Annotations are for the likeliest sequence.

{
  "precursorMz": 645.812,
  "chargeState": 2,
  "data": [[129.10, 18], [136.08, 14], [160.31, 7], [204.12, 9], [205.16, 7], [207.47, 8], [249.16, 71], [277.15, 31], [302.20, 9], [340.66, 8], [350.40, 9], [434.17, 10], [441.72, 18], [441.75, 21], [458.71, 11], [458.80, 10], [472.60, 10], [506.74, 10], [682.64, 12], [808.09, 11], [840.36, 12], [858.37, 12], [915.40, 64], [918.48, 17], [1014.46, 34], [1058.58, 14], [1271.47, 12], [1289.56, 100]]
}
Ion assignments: 136.08 is immonium Y | 249.16 is a2 | 277.15 is b2 | 434.17 is internal SQAM(+15.99) | 840.36 is y7-H2O | 858.37 is y7 | 915.40 is y8 | 1014.46 is y9
Candidates, best first:
1) LYVGSQAM(+15.99)SYR (prob. 90%)
Mods: oxidation on M8; Chemical formula: C56H87N15O18S; Calculated mass: 1289.6074 Da; Matched intensity: 44%; Bonds covered: 3 of 10; Order taken from the database: L1-Y2, S5-R11

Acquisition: Source organism: Arabidopsis thaliana. Conditions of this sample: strain: Col-0; extract: anti-YFP co-immunoprecipitate. Digestion enzyme: trypsin. Tandem mass spectra were obtained on Q Exactive. Peaks come from MaxQuant's processed lists, in which most multiply charged fragments are given as 1+.